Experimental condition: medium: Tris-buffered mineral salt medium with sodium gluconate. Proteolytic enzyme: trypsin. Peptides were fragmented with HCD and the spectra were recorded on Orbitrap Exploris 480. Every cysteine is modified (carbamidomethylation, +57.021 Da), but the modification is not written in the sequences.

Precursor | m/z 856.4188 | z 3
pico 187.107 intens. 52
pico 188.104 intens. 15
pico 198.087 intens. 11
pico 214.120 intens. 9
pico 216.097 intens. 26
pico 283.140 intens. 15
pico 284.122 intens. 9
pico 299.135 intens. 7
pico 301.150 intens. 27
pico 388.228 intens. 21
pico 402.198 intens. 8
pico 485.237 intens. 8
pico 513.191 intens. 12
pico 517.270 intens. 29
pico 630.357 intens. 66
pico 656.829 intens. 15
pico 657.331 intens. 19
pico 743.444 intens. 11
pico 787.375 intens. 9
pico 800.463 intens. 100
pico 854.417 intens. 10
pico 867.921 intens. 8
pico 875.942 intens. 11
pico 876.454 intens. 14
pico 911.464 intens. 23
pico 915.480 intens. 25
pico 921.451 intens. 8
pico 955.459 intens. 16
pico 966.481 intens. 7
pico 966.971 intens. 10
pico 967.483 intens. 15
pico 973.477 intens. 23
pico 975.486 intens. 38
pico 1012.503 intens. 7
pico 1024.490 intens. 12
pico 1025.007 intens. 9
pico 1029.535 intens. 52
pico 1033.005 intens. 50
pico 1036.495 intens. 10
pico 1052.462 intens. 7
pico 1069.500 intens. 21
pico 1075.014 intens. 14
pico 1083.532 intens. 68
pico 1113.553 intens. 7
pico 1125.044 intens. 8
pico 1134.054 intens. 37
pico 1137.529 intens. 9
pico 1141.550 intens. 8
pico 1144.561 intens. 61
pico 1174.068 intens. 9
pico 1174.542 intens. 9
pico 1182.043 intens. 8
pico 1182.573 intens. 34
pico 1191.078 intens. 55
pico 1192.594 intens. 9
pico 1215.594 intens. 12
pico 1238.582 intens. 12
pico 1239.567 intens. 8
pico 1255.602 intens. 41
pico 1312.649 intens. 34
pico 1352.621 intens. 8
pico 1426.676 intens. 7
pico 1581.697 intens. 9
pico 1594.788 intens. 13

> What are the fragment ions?
y3: 388.228
y4: 517.270
y5: 630.357
y6: 743.444
y7: 800.463
y8: 915.480
y9: 1029.535
y10: 1144.561
y11: 1215.594
y12: 1312.649
y12^2: 656.829
y13: 1426.676
y15: 1594.788
y16^2: 875.942
y17^2: 911.464
y18^2: 975.486
y19^2: 1033.005
y20^2: 1083.532
y21^2: 1134.054
y22^2: 1191.078
b2: 187.107
b3: 301.150
b4: 402.198
b9: 973.477
b11: 1141.550
b12: 1255.602
y9-17: 1012.503
y18-18^2: 966.481
y18-17^2: 966.971
y19-17^2: 1024.490
y20-17^2: 1075.014
y21-18^2: 1125.044
y22-17^2: 1182.573
b3-18: 283.140
b3-17: 284.122
b5-18: 485.237
b9-18: 955.459
b12-17: 1238.582
NT-28 internal: 188.104
NT-18 internal: 198.087
VN internal: 214.120
NT internal: 216.097
PADND internal: 513.191
y12^2 M+1: 657.331

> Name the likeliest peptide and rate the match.
#1 SVNTTDQARPANPADNDGIIENVR | 99%